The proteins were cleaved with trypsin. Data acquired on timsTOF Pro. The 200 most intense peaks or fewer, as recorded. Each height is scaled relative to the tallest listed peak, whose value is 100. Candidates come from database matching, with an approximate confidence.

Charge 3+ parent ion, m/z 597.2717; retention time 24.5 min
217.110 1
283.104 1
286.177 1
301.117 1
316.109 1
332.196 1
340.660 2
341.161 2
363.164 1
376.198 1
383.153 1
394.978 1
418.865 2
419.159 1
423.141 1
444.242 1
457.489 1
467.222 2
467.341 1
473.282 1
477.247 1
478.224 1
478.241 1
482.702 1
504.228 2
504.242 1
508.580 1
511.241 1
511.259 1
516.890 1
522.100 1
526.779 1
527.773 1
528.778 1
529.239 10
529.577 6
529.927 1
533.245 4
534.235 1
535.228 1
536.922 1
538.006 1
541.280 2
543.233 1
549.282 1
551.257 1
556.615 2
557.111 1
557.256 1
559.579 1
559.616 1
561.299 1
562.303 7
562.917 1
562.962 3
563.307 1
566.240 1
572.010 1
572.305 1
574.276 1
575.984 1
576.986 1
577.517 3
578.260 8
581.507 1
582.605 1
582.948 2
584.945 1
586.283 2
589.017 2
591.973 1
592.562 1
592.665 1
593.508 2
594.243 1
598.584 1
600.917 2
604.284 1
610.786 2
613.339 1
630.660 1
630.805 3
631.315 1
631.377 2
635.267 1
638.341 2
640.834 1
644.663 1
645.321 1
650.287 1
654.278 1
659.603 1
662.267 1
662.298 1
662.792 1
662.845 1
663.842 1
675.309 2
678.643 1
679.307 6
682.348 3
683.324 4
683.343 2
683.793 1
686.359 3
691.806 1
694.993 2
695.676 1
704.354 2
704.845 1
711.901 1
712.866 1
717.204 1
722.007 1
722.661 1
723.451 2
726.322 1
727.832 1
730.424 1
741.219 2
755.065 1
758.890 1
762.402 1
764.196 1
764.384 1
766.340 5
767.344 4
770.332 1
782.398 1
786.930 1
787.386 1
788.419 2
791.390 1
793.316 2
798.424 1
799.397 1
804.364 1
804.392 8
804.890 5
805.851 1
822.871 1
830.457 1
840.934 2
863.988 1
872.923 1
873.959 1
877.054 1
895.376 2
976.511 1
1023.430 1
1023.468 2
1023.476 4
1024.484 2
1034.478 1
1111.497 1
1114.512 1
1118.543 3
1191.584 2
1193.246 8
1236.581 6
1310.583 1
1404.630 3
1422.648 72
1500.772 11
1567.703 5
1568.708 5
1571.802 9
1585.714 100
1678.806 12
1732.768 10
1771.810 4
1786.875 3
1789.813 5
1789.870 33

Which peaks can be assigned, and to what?
1585.71 = y13, 1422.65 = y12, 1732.77 = y14, 529.24 = y13^3, 529.58 = y13^3+i, 1236.58 = y10, 679.31 = y5, 1568.71 = y13-H2O+i, 766.34 = y6, 1567.70 = y13-H2O, 683.32 = y11^2, 767.34 = y6+i, 1023.48 = y8, 1404.63 = y12-H2O, 1024.48 = y8+i, 895.38 = y7, 467.22 = y3, 504.23 = b9-NH3^2, 1111.50 = b10, 444.24 = internal VKES, 662.27 = y5-NH3, 662.30 = b12^2

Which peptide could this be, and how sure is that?
GFYGENVKESPDYER
Confidence: 99%
Runners-up: n/a